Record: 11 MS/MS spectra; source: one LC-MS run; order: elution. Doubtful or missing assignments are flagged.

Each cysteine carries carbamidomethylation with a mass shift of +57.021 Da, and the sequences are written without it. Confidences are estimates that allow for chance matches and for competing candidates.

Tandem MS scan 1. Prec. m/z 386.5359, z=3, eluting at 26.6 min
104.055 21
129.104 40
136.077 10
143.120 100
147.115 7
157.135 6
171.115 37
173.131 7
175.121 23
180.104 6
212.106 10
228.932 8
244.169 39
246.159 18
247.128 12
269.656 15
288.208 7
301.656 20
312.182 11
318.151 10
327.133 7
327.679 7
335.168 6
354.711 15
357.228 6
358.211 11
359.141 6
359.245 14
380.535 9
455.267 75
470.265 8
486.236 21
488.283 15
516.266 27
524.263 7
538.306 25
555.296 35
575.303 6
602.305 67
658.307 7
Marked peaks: 175.12 [y1] | 246.16 [y2] | 555.30 [y5] | 516.27 [b4] | 357.23 [a3] | 104.06 [M immonium]
Likeliest peptide: RVEMSPT(-18.01)EAR, 0.25; else RVEMSPTE(-18.01)AR, 0.15
The doubt is over which residue is modified.

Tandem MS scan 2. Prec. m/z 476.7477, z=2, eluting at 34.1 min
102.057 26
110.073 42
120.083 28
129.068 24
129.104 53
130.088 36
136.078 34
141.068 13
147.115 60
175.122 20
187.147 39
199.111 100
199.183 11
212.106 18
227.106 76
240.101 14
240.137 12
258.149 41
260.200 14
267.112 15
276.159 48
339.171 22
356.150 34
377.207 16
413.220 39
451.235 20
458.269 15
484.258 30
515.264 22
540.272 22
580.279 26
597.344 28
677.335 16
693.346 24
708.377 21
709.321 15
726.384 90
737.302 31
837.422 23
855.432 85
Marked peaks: 147.12 [y1] | 276.16 [y2] | 413.22 [y3] | 484.26 [y4] | 597.34 [y5] | 726.38 [y6] | 855.43 [y7] | 227.11 [b2] | 356.15 [b3] | 540.27 [b5] | 677.34 [b6] | 339.17 [b6^2] | 129.10 [y1-H2O] | 130.09 [y1-NH3] | 258.15 [y2-H2O] | 708.38 [y6-H2O] | 837.42 [y7-H2O] | 199.11 [a2] | 267.11 [internal-HE] | 451.24 [internal-ELAH] | 102.06 [E immonium] | 110.07 [H immonium]
Likeliest peptide: PEELAHEK, 0.99

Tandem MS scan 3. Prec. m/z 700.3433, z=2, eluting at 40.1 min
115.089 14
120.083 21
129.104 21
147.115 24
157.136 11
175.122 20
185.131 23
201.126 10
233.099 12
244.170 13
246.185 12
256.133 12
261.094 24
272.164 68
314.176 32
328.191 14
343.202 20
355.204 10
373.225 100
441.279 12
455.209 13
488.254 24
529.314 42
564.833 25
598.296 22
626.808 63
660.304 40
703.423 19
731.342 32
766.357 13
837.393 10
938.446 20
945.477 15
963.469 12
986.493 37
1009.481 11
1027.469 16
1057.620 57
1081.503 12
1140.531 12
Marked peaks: 175.12 [y1] | 373.23 [y3] | 488.25 [y4] | 660.30 [y6] | 731.34 [y7] | 945.48 [y9] | 598.30 [y11^2] | 626.81 [y12^2] | 455.21 [b4] | 1027.47 [b10] | 1081.50 [y10-NH3] | 343.20 [internal-TLAG] | 120.08 [F immonium]
Likeliest peptide: FGPH(+15.99)TLAGDDPTR, 0.55; else FGP(+15.99)HTLAGDDPTR, 0.20
The doubt is over which residue is modified.

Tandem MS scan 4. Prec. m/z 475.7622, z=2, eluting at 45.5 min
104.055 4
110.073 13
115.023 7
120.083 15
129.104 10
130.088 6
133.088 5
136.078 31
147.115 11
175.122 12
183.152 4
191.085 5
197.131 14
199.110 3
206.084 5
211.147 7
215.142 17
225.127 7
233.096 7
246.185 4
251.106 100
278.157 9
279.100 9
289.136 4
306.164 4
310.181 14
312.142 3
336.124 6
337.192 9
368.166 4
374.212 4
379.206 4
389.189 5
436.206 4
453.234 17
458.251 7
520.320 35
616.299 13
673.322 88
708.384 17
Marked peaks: 147.12 [y1] | 310.18 [y2] | 520.32 [y4] | 708.38 [y6] | 130.09 [y1-NH3] | 225.13 [b2-H2O] | 215.14 [a2] | 104.06 [M immonium] | 136.08 [Y immonium]
Likeliest peptide: ELGMPLYK, 0.98

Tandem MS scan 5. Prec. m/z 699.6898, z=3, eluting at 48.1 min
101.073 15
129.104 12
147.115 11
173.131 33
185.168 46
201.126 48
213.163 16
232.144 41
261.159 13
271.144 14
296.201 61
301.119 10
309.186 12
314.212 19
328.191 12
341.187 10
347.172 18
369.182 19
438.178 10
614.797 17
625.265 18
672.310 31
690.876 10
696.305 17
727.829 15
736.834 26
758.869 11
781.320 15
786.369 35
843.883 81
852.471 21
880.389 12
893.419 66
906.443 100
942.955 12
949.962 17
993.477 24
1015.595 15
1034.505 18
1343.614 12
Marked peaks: 147.12 [y1] | 261.16 [y2] | 758.87 [y13^2] | 942.96 [y17^2] | 213.16 [b2] | 129.10 [y1-H2O] | 185.17 [a2]
Likeliest peptide: VLN(-17.03)SAIANAEHNYDLDINK, 0.30

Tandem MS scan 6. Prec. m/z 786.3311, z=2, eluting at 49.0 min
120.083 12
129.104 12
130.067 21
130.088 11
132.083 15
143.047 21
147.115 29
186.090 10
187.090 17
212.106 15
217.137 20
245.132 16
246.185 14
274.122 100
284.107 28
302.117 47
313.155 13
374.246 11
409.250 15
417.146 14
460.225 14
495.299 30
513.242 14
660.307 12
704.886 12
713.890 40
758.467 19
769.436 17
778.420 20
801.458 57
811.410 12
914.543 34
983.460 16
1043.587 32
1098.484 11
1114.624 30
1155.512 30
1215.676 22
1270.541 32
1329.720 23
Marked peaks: 147.12 [y1] | 246.19 [y2] | 409.25 [y3] | 811.41 [y6] | 983.46 [y8] | 1098.48 [y9] | 1155.51 [y10] | 1270.54 [y11] | 302.12 [b2] | 417.15 [b3] | 129.10 [y1-H2O] | 130.09 [y1-NH3] | 284.11 [b2-H2O] | 274.12 [a2]
Likeliest peptide: DWDGN(+0.98)GDSWEYVK, 0.99

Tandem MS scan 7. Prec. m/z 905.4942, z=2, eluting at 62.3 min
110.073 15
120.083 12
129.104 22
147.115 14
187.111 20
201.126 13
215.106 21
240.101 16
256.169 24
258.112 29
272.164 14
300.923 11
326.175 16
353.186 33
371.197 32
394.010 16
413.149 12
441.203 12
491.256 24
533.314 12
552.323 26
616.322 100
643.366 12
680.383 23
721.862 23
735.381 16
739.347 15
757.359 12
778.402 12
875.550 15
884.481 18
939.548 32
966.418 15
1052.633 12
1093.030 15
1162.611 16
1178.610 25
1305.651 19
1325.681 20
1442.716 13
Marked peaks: 147.12 [y1] | 616.32 [y5] | 939.55 [y8] | 1052.63 [y9] | 757.36 [b6] | 129.10 [y1-H2O] | 552.32 [y5-CH4SO] | 875.55 [y8-CH4SO] | 413.15 [b3-H2O] | 739.35 [b6-H2O]
Likeliest peptide: EWDLNVLPIIPPQM(+15.99)K as its M+1 isotope, 0.70

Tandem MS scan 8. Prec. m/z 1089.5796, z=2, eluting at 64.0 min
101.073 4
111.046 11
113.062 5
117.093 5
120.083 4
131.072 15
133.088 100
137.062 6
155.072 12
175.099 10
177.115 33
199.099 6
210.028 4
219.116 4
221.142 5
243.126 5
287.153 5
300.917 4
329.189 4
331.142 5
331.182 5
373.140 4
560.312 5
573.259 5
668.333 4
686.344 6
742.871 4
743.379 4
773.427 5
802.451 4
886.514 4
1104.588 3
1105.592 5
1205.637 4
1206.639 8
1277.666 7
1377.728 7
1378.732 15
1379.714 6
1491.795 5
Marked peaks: 560.31 [y5] | 773.43 [y7] | 886.51 [y8] | 1104.59 [y10] | 1205.64 [y11] | 1377.73 [y13] | 802.45 [y15^2] | 329.19 [b3] | 573.26 [b5] | 686.34 [b6] | 668.33 [b6-H2O] | 101.07 [Q immonium] | 1105.59 [y10 isotope] | 1206.64 [y11 isotope] | 1378.73 [y13 isotope]
Likeliest peptide: SLQEDLITATSMLNVNEGLK as its M+2 isotope, 0.90

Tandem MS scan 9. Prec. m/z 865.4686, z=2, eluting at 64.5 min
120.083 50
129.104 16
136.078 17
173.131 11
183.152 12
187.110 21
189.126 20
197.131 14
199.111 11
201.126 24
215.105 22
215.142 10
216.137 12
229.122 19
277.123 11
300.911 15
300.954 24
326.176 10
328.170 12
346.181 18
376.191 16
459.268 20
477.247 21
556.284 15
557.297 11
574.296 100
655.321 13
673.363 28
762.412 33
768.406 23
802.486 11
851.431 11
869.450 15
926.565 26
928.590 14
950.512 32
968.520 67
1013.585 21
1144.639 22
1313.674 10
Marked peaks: 189.13 [y2] | 762.41 [y7] | 216.14 [b2] | 655.32 [b5] | 768.41 [b6] | 869.45 [b7] | 968.52 [b8] | 199.11 [b2-NH3] | 950.51 [b8-H2O] | 328.17 [internal-PTF-H2O] | 346.18 [internal-PTF] | 376.19 [internal-FID] | 459.27 [internal-PTFI] | 574.30 [internal-PTFID] | 673.36 [internal-PTFIDV] | 120.08 [F immonium] | 136.08 [Y immonium]
Likeliest peptide: SKYEFLTVPTFIDVA, 0.99

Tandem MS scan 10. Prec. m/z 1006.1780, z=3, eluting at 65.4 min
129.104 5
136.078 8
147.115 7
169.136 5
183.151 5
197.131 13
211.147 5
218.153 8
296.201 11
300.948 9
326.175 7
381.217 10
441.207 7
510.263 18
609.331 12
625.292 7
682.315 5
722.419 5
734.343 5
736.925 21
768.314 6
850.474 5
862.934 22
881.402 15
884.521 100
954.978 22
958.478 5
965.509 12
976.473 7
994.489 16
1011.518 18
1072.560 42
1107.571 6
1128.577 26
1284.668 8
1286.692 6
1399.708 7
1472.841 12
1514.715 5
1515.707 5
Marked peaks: 147.12 [y1] | 218.15 [y2] | 381.22 [y3] | 510.26 [y4] | 609.33 [y5] | 722.42 [y6] | 850.47 [y7] | 965.51 [y8] | 1128.58 [y9] | 1284.67 [y11] | 1399.71 [y12] | 1514.72 [y13] | 862.93 [y15^2] | 954.98 [y17^2] | 1011.52 [y18^2] | 768.31 [b7] | 881.40 [b8] | 994.49 [b9] | 1107.57 [b10] | 129.10 [y1-H2O] | 976.47 [b9-H2O] | 183.15 [internal-IP-CO] | 211.15 [internal-IP] | 326.18 [internal-PLD] | 441.21 [internal-PLDD] | 625.29 [internal-PSPLDD] | 136.08 [Y immonium] | 1515.71 [y13 isotope]
Likeliest peptide: YADTSTELIIPSPLDDGVYDQIVEYAK as its M+1 isotope, 0.99

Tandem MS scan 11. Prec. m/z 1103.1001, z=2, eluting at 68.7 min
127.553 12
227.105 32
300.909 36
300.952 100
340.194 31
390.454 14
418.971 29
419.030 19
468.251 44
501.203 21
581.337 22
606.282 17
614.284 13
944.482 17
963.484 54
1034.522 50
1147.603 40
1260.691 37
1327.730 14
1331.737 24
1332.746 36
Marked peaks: 606.28 [y5] | 963.48 [y8] | 1034.52 [y9] | 1147.60 [y10] | 1260.69 [y11] | 1331.74 [y12] | 944.48 [b8] | 501.20 [b4-H2O] | 614.28 [b5-H2O] | 227.11 [internal-PE] | 468.25 [internal-PELQ] | 581.34 [internal-PELQL] | 1332.75 [y12 isotope]
Likeliest peptide: EYPELQLAIIAPFIEQDSK as its M+1 isotope, 0.90

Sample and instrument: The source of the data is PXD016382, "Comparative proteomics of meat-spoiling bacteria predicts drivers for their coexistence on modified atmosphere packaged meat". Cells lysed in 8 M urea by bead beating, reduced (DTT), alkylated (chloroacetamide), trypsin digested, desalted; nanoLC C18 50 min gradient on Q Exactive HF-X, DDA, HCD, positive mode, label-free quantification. Sample conditions: material: bacterial cells; medium: meat simulation medium; time: exponential growth phase. Proteolysis: trypsin. Instrument and fragmentation method: Q Exactive HF-X, HCD.